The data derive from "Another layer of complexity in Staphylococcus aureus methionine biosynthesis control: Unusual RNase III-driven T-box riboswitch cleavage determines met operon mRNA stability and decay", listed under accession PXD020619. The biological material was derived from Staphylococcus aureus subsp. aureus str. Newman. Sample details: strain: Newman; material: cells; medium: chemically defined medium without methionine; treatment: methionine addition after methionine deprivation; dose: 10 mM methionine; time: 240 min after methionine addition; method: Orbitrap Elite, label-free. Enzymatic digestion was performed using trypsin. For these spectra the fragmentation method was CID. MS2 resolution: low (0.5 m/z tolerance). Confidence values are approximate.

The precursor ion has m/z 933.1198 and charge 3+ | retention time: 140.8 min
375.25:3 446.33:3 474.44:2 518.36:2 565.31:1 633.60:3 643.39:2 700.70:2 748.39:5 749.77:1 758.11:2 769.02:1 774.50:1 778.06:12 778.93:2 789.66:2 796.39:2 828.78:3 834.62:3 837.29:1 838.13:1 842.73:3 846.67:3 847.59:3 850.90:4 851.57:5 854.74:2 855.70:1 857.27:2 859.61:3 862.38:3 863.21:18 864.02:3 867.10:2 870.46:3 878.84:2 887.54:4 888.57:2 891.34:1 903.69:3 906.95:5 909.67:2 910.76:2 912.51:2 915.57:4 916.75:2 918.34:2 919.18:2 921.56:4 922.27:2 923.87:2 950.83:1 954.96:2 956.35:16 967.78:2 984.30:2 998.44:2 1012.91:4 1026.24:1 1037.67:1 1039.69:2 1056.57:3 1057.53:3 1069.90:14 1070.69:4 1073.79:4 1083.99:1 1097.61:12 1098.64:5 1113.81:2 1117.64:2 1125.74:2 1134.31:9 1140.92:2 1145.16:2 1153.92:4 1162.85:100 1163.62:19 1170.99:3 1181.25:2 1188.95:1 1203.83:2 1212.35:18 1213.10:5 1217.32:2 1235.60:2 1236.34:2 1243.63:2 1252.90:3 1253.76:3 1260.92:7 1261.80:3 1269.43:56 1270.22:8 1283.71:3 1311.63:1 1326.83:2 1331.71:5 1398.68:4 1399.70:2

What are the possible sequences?
FLNVGENLWGLRDWYSVDDIEEK (0.99)

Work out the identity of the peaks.
375.25 → b3
474.44 → b4
518.36 → y4
643.39 → b6-NH3
748.39 → y6
778.06 → y12++
834.62 → y13++
863.21 → y14++
870.46 → b8-NH3
887.54 → b8
888.57 → b8 iso1
956.35 → y15++
1056.57 → b9-NH3
1069.90 → y17++
1097.61 → y9
1098.64 → y9 iso1
1134.31 → y18++
1162.85 → y19++
1212.35 → y20++
1269.43 → y21++
1283.71 → y10
1398.68 → y11
1399.70 → y11 iso1